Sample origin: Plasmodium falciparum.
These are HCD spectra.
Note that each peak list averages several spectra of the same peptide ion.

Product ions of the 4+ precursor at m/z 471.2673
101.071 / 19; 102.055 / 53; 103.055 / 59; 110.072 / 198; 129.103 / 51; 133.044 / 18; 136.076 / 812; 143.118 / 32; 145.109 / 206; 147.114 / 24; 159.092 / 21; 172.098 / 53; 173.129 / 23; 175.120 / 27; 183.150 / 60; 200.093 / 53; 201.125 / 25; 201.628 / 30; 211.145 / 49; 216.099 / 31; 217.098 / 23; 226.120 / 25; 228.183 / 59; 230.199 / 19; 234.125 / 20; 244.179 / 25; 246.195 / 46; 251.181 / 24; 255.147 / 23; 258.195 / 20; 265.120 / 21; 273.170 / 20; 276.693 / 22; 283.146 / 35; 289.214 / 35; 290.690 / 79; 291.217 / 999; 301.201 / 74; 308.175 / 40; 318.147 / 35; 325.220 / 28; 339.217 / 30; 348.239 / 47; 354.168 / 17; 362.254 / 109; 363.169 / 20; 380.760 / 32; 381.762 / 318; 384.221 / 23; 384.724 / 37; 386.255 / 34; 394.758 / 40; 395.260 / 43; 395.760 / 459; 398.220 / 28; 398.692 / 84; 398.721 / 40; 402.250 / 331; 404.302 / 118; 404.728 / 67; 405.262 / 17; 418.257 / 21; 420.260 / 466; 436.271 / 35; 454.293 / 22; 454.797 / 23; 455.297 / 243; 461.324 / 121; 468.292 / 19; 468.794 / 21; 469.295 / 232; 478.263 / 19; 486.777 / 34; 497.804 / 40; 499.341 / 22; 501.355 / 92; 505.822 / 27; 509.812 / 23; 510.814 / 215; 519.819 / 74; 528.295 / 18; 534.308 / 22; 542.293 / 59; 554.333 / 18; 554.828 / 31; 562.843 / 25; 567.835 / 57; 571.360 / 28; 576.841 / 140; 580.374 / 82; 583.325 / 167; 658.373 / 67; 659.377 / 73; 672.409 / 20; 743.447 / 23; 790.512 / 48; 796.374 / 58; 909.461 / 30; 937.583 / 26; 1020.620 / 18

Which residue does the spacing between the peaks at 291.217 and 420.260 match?
Gap 129.043: glutamate (E), residue mass 129.043.

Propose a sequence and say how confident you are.
1. [iTRAQ4plex]-YK[iTRAQ4plex]PLFTNFYEK[iTRAQ4plex] (99%)

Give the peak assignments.
imm. E at 102.055 | imm. Y at 136.076 | cleaved tag at 145.109 | int(PL-CO) at 183.150 | y2-H2O^2+ at 201.628 | int(PL) at 211.145 | int(TN) at 216.099 | b2^2+ at 290.690 | y1 at 291.217 | b1 at 308.175 | b3^2+ at 339.217 | int(FTN) at 363.169 | b4^2+ at 395.760 | y2-H2O at 402.250 | y2 at 420.260 | b5^2+ at 469.295 | b6-H2O^2+ at 510.814 | b6^2+ at 519.819 | b7-H2O^2+ at 567.835 | b7^2+ at 576.841 | b2 at 580.374 | y3 at 583.325 | b4 at 790.512 | b5 at 937.583 | b6-H2O at 1020.620

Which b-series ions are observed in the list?
b1, b2, b3, b4, b5, b6 and b7.

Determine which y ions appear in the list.
y1, y2 and y3.